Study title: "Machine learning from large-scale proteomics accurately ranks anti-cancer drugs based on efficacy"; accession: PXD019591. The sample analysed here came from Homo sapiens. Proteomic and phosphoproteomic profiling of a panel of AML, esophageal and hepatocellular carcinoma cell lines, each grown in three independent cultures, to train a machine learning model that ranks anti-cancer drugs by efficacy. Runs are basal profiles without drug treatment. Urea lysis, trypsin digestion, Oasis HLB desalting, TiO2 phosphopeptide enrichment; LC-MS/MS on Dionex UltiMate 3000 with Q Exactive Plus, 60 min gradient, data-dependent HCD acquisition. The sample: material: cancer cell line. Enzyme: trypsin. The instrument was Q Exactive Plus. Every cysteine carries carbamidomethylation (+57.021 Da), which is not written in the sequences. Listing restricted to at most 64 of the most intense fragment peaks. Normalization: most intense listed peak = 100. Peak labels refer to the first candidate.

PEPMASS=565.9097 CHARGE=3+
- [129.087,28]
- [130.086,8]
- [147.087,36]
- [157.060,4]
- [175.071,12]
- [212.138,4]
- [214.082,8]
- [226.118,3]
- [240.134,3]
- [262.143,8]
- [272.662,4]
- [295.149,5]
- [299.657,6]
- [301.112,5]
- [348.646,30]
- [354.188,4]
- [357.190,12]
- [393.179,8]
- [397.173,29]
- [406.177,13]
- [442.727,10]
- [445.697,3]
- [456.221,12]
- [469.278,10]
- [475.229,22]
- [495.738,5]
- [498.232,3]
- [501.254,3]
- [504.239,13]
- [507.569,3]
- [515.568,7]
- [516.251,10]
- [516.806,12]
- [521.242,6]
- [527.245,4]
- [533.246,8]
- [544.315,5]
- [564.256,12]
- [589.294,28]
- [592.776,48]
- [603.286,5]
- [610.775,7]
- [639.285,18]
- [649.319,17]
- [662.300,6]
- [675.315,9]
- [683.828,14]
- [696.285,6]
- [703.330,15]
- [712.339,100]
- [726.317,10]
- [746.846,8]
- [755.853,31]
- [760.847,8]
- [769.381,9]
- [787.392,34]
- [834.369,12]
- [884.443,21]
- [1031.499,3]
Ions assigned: 262.143 y2, 393.179 y3, 834.369 y7, 495.738 y8 2+, 564.256 y9 2+, 592.776 y10 2+, 649.319 y11 2+, 175.071 b2, 130.086 y1-NH3, 683.828 y12-H3PO4 2+, 712.339 y13-H3PO4 2+, 755.853 y14-H3PO4 2+, 157.060 b2-H2O, 214.082 b3-H2O, 301.112 b4-H3PO4, 603.286 b12-H3PO4 2+, 726.317 b14-H3PO4 2+, 533.246 precursor-H3PO4 3+
Sequence: SSGS(+79.97)LGHRPSQEMDK (near certain)
Modifications: phosphorylation on S4 | Chemical formula: C64H107N22O28PS | Error: -0.6 ppm | Protein match: Centrosomal protein of 170 kDa (CEP170, Q5SW79) | Residues: 463-477 | Measured neutral mass: 1694.707 Da | Order not shown by the fragments: G3-S4, P9-E12, D14-K15